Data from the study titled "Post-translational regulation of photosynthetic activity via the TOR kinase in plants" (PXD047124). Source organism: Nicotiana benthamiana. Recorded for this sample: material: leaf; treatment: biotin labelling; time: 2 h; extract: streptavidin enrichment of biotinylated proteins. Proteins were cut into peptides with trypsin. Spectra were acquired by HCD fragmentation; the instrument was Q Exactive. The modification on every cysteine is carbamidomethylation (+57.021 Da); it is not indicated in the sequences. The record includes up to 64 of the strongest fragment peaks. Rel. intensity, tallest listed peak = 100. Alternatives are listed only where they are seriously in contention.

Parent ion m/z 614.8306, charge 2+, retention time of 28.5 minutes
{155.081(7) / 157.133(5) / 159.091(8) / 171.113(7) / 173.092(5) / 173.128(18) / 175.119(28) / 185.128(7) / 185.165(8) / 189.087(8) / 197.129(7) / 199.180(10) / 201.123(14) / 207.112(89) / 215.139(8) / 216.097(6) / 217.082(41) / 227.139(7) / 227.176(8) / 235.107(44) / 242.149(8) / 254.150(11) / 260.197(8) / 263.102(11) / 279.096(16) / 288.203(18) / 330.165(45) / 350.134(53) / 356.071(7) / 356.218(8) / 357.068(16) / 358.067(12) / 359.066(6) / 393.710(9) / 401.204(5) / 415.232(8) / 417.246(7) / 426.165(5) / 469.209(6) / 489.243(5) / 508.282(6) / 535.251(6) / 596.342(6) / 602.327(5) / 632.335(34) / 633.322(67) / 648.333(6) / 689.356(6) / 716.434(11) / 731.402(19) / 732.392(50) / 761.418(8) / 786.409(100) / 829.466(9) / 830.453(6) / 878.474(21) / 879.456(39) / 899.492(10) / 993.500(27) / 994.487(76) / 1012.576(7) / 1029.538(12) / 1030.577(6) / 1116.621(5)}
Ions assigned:
* 175.119 = y1
* 489.243 = y5
* 602.327 = y6
* 689.356 = y7
* 786.409 = y8
* 393.710 = y8^2+
* 899.492 = y9
* 1012.576 = y10
* 217.082 = b2
* 330.165 = b3
* 189.087 = a2
* 242.149 = int(LGA)
* 356.218 = int(ELL)
Candidate sequences:
* SELLPSLGAADR | firm, 99%
Modifications: none | Elemental formula: C52H89N15O19 | Monoisotopic mass: 1227.6459 Da | Precursor error: +0.6 ppm | Matched intensity: 25% | Cleavages seen: 7 of 11
Probable co-eluting peptide: AYDFVSQEIR (2+), giving b2 235.107, y2 288.203, b3 350.134, y3 417.246, y5 632.335, y6 731.402, y7 878.474, y8 993.500